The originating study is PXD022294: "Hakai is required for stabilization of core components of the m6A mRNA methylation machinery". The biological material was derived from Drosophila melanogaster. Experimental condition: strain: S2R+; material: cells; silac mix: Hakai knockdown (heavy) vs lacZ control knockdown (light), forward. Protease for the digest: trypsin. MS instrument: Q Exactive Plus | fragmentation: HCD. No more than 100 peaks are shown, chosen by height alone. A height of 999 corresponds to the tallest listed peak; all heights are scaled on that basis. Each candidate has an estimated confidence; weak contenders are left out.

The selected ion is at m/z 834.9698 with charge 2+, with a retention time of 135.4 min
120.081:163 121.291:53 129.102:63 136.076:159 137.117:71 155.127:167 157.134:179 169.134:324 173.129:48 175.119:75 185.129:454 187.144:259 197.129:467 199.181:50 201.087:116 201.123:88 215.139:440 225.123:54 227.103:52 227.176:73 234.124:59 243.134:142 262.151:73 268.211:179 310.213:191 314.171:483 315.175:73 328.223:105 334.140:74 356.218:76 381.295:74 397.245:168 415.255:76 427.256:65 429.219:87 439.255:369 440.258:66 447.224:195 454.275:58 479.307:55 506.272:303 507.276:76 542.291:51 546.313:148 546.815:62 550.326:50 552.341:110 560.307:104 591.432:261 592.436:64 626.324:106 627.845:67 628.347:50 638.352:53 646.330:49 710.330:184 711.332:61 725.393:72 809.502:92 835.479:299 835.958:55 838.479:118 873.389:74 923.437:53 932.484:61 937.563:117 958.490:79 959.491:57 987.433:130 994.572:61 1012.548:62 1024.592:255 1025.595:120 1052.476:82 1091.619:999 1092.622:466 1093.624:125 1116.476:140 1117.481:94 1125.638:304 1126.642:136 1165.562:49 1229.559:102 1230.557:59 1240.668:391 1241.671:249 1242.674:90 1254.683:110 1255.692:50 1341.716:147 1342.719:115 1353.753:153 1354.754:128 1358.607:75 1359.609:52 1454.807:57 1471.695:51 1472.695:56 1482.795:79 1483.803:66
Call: TLLSYPGVLVGDIGEK(+8) (0.99)
Calculated monoisotopic mass: 1667.9225 Da | Bonds covered: 10 of 15 | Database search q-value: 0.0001 | Neutral mass: 1667.925 Da
What each peak is:
- 136.076: immonium Y
- 137.117: y1-H2O
- 155.127: y1
- 187.144: a2
- 197.129: b2-H2O
- 215.139: b2
- 310.213: b3-H2O
- 328.223: b3
- 397.245: b4-H2O
- 415.255: b4
- 454.275: y4
- 546.313: y11²⁺
- 546.815: y11²⁺ iso1
- 560.307: b5-H2O
- 626.324: y6
- 627.845: y12²⁺
- 628.347: y12²⁺ iso1
- 725.393: y7
- 838.479: y8
- 994.572: y10
- 1091.619: y11
- 1092.622: y11 iso1
- 1093.624: y11 iso2
- 1254.683: y12
- 1255.692: y12 iso1
- 1341.716: y13
- 1342.719: y13 iso1
- 1454.807: y14